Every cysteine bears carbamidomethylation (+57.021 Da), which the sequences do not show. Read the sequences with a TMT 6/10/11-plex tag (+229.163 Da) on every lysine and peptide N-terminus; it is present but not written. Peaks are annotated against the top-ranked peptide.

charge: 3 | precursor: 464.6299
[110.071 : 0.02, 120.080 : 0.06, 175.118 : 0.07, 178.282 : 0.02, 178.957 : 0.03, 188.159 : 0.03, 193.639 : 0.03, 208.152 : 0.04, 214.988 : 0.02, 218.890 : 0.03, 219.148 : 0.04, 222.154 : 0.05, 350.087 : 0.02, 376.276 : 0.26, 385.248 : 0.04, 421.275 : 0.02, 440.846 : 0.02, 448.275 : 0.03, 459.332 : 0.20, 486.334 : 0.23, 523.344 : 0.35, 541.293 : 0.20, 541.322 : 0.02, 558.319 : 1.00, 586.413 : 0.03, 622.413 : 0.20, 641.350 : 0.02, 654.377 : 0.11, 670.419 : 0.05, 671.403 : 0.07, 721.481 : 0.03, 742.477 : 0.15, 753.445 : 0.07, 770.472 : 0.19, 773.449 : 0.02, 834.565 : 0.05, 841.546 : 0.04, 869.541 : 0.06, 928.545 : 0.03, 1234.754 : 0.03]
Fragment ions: 120.080 F immonium, 193.639 b1^2, 376.276 y1, 523.344 y2, 541.293 b3-NH3, 558.319 b3, 622.413 y3, 654.377 b4-NH3, 671.403 b4, 721.481 y4, 742.477 a5, 753.445 b5-NH3, 770.472 b5, 834.565 y5, 841.546 a6, 869.541 b6
Call: RGDIVVFK [very high]
Modified residues: only the fixed ones
Formula: C59[13C]8H112N14[15N]2O15
Monoisotopic mass: 1390.8702 Da
Precursor mass error: -1.7 ppm
Share of listed intensity explained: 72%
Bonds covered: 6 of 7
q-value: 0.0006
Order taken from the database: G2-D3

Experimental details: Protein digestion was performed with trypsin. These spectra were measured on Orbitrap Fusion Lumos.